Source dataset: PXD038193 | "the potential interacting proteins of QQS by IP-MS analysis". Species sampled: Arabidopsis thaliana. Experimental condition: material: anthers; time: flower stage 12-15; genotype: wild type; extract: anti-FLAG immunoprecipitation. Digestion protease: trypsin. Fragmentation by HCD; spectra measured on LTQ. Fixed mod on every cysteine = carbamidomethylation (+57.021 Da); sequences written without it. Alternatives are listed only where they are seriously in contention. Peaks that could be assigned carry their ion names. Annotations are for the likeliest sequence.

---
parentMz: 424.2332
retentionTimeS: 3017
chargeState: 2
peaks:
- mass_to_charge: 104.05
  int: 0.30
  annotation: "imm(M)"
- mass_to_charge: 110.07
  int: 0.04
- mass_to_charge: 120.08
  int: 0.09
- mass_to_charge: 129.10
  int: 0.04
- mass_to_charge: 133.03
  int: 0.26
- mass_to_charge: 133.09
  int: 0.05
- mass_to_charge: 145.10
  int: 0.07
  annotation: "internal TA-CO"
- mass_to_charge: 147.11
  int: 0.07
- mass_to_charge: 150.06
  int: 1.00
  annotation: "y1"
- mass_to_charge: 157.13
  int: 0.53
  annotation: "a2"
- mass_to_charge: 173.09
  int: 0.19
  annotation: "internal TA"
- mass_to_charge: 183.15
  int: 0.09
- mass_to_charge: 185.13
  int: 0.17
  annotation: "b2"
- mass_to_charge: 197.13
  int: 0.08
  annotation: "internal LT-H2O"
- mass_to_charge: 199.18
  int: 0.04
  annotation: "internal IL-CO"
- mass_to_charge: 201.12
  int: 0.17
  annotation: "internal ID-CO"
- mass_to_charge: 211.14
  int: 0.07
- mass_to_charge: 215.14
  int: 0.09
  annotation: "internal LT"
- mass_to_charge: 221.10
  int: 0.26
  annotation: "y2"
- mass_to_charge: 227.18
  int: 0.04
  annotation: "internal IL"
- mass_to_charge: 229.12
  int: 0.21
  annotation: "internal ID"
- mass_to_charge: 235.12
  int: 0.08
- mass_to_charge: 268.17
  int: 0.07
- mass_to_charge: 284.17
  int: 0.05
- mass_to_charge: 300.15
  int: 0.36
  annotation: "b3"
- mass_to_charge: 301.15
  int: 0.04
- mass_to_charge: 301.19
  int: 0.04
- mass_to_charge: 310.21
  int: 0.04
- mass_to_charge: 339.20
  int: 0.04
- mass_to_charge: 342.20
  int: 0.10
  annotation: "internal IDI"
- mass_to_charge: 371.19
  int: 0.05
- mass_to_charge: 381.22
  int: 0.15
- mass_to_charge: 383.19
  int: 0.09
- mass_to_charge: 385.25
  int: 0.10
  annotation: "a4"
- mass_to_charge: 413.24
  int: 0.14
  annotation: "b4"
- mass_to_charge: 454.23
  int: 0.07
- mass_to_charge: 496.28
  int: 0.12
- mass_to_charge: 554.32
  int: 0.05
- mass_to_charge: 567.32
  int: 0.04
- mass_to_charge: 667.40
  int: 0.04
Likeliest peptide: AIDILTAM
Assignment confidence: firm
Calculated monoisotopic mass: 846.4521 Da
Precursor mass error: -0.3 ppm
Explained intensity: 70%
Backbone bonds with an ion: 5 of 7
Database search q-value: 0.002
Specificity: one end was not made by the enzyme
Residues the ladder does not order: A1-I2, L5-T6